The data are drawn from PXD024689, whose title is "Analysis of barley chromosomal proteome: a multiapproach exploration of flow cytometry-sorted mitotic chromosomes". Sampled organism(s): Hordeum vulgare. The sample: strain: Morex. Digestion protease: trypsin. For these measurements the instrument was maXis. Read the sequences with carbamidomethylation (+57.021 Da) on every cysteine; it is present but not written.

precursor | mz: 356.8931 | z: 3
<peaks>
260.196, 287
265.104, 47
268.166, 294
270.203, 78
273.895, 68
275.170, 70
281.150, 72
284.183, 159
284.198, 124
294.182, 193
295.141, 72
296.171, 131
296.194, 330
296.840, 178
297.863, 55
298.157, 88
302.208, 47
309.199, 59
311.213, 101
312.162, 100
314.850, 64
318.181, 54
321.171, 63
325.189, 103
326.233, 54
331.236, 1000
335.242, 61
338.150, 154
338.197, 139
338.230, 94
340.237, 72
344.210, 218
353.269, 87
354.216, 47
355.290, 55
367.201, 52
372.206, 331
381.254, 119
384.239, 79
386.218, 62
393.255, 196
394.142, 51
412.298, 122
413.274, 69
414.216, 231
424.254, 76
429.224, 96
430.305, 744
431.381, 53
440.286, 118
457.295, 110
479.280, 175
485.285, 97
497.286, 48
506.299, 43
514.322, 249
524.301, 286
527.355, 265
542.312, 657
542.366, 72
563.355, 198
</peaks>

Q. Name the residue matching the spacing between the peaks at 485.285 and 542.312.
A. Difference 57.027, in line with glycine (G) (residue mass 57.021).

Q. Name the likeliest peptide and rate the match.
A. {"KWGLGPVALK": "99%"}

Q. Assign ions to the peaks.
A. [(260.196, "y2"), (331.236, "y3"), (430.305, "y4"), (527.355, "y5"), (372.206, "b3"), (485.285, "b4"), (542.312, "b5"), (413.274, "y4-NH3"), (284.183, "y6-NH3^2"), (298.157, "b2-NH3"), (524.301, "b5-H2O"), (344.210, "a3"), (457.295, "a4"), (268.166, "internal-LGP"), (284.198, "internal-VAL"), (325.189, "internal-GLGP"), (381.254, "internal-PVAL"), (414.216, "internal-WGLG")]